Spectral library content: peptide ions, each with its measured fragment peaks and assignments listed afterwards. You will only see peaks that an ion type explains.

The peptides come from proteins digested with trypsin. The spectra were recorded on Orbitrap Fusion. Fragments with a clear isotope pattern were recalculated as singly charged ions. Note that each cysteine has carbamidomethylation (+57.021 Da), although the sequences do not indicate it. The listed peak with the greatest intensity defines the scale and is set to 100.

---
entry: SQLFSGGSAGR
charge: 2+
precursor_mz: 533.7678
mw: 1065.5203
mz: [101.071, 112.087, 120.081, 129.065, 158.092, 175.119, 188.102, 198.086, 199.071, 215.114, 216.098, 232.140, 233.165, 242.149, 261.159, 303.175, 312.155, 329.181, 430.202, 447.233, 504.253, 591.284, 721.333, 738.353, 834.405, 851.437]
intensity: [3, 5, 10, 2, 3, 10, 4, 2, 9, 2, 100, 2, 4, 2, 2, 1, 4, 22, 2, 6, 22, 59, 2, 65, 2, 50]
ann: ["Q immonium", "R-17 immonium", "F immonium", "internal-AG", "y_1-17", "y_1", "a_2", "b_2-18", "b_2-17", "y_2-17", "b_2", "y_2", "internal-LF-28", "internal-QL", "internal-LF", "y_3", "b_3-17", "b_3", "y_5-17", "y_5", "y_6", "y_7", "y_8-17", "y_8", "y_9-17", "y_9"]
Match confidence: 99%